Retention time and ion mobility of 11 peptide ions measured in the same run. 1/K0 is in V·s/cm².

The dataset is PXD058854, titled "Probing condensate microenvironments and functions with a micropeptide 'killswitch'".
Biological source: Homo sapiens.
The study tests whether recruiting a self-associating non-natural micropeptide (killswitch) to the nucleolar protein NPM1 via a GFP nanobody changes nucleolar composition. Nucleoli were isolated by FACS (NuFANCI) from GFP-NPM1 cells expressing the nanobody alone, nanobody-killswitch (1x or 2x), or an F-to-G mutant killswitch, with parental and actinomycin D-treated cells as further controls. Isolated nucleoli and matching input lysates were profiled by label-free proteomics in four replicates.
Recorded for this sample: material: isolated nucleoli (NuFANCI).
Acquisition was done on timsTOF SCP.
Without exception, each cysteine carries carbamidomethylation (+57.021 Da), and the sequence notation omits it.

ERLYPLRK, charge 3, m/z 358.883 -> 1/K0 0.652, RT 15.2 min
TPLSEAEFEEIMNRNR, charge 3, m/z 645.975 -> 1/K0 0.905, RT 40.9 min
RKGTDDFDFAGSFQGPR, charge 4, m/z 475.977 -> 1/K0 0.790, RT 32.3 min
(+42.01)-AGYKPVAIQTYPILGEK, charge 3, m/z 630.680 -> 1/K0 0.941, RT 44.4 min
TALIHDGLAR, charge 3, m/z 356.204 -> 1/K0 0.729, RT 20.9 min
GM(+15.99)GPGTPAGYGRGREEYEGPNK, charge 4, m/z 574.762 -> 1/K0 0.821, RT 14.8 min
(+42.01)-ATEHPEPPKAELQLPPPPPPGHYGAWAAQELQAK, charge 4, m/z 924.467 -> 1/K0 0.991, RT 43.9 min
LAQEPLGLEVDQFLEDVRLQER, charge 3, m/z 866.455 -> 1/K0 1.039, RT 61.1 min
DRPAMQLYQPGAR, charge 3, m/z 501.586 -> 1/K0 0.778, RT 24.8 min
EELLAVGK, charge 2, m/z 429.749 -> 1/K0 0.768, RT 26.0 min
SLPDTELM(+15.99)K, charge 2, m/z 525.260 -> 1/K0 0.837, RT 21.2 min